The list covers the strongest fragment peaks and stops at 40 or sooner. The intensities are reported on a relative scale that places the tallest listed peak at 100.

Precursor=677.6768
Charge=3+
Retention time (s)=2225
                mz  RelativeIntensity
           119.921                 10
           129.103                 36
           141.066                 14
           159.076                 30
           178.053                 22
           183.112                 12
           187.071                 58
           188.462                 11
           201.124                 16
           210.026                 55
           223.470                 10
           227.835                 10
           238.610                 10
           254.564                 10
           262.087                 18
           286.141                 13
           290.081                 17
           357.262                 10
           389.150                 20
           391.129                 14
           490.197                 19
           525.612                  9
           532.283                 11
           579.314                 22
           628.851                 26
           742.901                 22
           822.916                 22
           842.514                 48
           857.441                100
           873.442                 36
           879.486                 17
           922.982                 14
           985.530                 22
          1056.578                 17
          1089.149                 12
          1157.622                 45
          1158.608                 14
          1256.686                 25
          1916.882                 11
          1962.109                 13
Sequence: GEVTC(cam)EVVTAKPLDQTQR
Certainty: high, 99%
PTMs: carbamidomethylation on C5 | Formula: C84H143N25O31S | Calculated monoisotopic mass: 2030.0103 Da | Matched intensity: 64% | Backbone bonds with an ion: 10 of 17 | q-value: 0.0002 | Residues whose order the peaks leave open: G1-E2, E6-V7, P12-D14, Q15-R18
Marked peaks:
159.08  a2
183.11  int. VT-H2O
187.07  b2
201.12  int. VT
262.09  int. TC(cam)
286.14  b3
290.08  int. C(cam)E
389.15  int. C(cam)EV
391.13  int. TC(cam)E
490.20  int. EVTC(cam)
532.28  y4
579.31  y10^2
628.85  y11^2
742.90  y13^2
822.92  y14^2
857.44  y7
873.44  y15^2
922.98  y16^2
985.53  y8
1056.58  y9
1157.62  y10
1256.69  y11

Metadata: Peptides were generated by digestion with trypsin. Fragmentation by HCD; spectra measured on Q Exactive.